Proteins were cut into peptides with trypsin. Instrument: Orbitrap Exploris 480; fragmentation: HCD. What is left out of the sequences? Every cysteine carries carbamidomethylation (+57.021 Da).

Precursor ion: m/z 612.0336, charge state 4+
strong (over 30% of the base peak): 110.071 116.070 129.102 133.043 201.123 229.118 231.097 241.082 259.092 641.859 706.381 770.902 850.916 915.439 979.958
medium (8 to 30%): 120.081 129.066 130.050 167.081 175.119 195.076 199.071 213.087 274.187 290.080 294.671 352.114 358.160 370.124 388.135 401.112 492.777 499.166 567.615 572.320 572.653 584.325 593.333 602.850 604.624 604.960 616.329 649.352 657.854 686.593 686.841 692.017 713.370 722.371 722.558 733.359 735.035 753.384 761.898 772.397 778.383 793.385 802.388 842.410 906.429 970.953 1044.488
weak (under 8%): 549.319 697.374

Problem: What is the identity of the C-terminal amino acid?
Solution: Proline, written P.

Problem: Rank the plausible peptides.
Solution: VEEEEECEEGQIPRPRPQHP
Match confidence: 99%
Close rivals: -

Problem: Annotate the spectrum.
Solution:
imm(H) 110.07
y1 116.07
imm(C(cam)) 133.04
a2 201.12
b2 229.12
internal-EE-28 231.10
internal-EE-18 241.08
internal-EE 259.09
internal-EC 290.08
b3 358.16
internal-EEE-18 370.12
internal-EEE 388.14
y8(2+) 492.78
y9(2+) 549.32
y14(3+) 567.62
internal-PRPQH 616.33
y11(2+) 641.86
y12-18(2+) 697.37
y12(2+) 706.38
y13-18(2+) 761.90
y13(2+) 770.90
y14-17(2+) 842.41
y14(2+) 850.92
y15-18(2+) 906.43
y15(2+) 915.44
y16-18(2+) 970.95
y16(2+) 979.96
y17(2+) 1044.49

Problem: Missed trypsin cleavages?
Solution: No, none.

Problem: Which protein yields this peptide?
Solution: Beta-conglycinin alpha' subunit (CG-1, P11827, Glycine max), residues 63 to 82 (other genes whose proteins hold it: 3).